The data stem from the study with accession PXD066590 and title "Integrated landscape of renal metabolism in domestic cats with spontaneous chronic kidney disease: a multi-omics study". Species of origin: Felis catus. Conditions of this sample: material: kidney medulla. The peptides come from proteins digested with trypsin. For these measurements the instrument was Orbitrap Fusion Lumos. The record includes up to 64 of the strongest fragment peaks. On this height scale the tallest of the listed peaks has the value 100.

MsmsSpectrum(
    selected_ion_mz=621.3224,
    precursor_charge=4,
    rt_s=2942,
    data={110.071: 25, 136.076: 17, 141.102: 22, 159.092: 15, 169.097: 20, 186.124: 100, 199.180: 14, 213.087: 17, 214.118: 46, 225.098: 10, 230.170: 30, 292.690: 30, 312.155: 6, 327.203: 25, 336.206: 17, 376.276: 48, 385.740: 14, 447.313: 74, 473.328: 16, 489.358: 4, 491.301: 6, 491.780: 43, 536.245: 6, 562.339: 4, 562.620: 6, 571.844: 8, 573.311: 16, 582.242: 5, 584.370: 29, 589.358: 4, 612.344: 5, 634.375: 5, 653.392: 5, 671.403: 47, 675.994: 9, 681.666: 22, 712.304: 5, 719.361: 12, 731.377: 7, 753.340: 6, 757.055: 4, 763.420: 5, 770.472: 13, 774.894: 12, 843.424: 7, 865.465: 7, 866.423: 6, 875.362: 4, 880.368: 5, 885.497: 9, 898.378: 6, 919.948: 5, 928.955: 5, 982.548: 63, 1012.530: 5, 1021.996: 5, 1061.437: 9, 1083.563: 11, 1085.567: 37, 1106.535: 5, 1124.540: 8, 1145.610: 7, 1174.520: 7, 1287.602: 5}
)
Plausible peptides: {"NVIIWGNHSSTQYPDVSHAK(+229.16)": "very high"}
Modifications: a TMT 6/10/11-plex tag on K20
Precursor mass error: +0.1 ppm
Intensity explained: 76%
Backbone bonds with an ion: 15 of 19
Species: Felis catus
Matched peaks:
ion	m/z
y1 +K(+229.16)	376.276
y2 +A	447.313
y3 +H	584.370
y3++	292.690
y4 +S	671.403
y4++	336.206
y5 +V	770.472
y5++	385.740
y6 +D	885.497
y7 +P	982.548
y7++	491.780
y8 +Y	1145.610
y8++	573.311
y11++ +STQ	731.377
y12++ +S	774.894
y13++ +H	843.424
y13+++	562.620
y15++ +GN	928.955
y16++ +W	1021.996
y16+++	681.666
y17+++ +I	719.361
y18+++ +I	757.055
b2 +NV	214.118
b3 +I	327.203
y4-H2O	653.392
y15-H2O++	919.948
a2	186.124
int. PD	213.087
int. HS	225.098
int. PDV	312.155
int. PDVSH	536.245
imm. H	110.071
imm. Y	136.076
imm. W	159.092
whole tag	230.170